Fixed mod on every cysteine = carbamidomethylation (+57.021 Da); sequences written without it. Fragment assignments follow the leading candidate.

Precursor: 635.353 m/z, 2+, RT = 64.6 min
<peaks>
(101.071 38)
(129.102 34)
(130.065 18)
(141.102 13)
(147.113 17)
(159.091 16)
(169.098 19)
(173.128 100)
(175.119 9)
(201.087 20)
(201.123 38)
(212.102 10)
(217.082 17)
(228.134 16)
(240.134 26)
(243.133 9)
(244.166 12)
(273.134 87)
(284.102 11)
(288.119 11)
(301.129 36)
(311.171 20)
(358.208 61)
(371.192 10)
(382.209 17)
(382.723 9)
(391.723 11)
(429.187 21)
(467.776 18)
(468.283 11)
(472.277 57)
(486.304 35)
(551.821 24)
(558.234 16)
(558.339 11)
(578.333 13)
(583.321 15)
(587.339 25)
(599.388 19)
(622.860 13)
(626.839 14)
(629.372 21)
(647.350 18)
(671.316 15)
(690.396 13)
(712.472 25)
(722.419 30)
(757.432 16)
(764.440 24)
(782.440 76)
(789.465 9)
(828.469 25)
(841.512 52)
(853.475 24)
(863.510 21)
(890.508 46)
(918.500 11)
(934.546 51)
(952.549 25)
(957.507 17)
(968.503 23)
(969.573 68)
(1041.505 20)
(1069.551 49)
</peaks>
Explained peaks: 147.113: y1 +K, 358.208: y3 +PN, 486.304: y4 +K, 599.388: y5 +I, 712.472: y6 +L, 841.512: y7 +E, 969.573: y8 +Q, 578.333: y9++ +W, 301.129: b2 +NW, 429.187: b3 +Q, 558.234: b4 +E, 671.316: b5 +L, 129.102: y1-H2O, 952.549: y8-NH3, 284.102: b2-NH3, 273.134: a2, 626.839: precursor-NH3++, 371.192: QEL internal, 101.071: imm. Q, 159.091: imm. W
Proposed sequence: NWQELIKPNK (secure, 99%)
Modified residues: none | Molecular formula: C58H92N16O16 | Theoretical neutral mass: 1268.6877 Da | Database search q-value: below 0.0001
Likely interfering peptide: SITDAPNVPVEK, 2+, precursor 635.34. Ions: 201.123: b2, 472.277: y4, 782.440: y7, 853.475: y8, 968.503: y9, 1069.551: y10

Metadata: The sample was digested using trypsin. Measured on Orbitrap Exploris 480 (HCD).